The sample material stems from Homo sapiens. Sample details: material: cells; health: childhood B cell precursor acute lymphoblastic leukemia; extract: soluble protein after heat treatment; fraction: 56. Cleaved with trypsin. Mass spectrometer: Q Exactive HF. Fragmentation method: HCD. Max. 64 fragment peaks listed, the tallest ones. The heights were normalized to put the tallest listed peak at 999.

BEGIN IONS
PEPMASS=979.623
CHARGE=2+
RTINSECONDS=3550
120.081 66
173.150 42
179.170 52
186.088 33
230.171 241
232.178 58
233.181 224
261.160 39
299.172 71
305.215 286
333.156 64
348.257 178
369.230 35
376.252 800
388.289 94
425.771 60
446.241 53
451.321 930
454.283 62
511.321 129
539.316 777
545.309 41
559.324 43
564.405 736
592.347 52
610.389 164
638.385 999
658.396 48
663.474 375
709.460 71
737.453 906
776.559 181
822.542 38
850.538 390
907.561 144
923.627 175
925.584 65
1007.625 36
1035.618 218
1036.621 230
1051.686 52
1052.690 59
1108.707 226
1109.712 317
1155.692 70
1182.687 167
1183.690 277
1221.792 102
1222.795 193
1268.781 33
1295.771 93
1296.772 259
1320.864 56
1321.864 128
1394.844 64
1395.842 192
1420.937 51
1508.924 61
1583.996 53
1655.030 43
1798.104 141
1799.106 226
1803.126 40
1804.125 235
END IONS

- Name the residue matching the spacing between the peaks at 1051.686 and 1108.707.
  Measured gap 57.021 versus residue mass 57.021: a match to glycine (G).

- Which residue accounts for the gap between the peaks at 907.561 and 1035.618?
  Gap 128.057: glutamine (Q), residue mass 128.059.

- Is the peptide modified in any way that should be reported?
  Yes, list a TMTpro tag on the N-terminus and a TMTpro tag on K12.

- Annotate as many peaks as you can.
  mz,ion
451.321,y1
564.405,y2
663.474,y3
776.559,y4
923.627,y5
1051.686,y6
1108.707,y7
1221.792,y8
1320.864,y9
376.252,b1
539.316,b2
638.385,b3
737.453,b4
850.538,b5
907.561,b6
1035.618,b7
1182.687,b8
1295.771,b9
1394.844,b10
348.257,a1
511.321,a2
610.389,a3
709.460,a4
822.542,a5
1007.625,a7
186.088,internal-GQ
261.160,internal-FL
299.172,internal-LGQ
333.156,internal-GQF
446.241,internal-LGQF
120.081,immonium F
305.215,whole tag
1036.621,b7 isotope
1052.690,y6 isotope

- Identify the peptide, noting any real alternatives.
  * (+304.21)-AYVVLGQFLVLK(+304.21), 0.99

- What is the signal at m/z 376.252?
  The annotation at m/z 376.252 is b1, which stands for the first residue (A), charge 1+.

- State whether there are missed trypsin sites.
  There are none.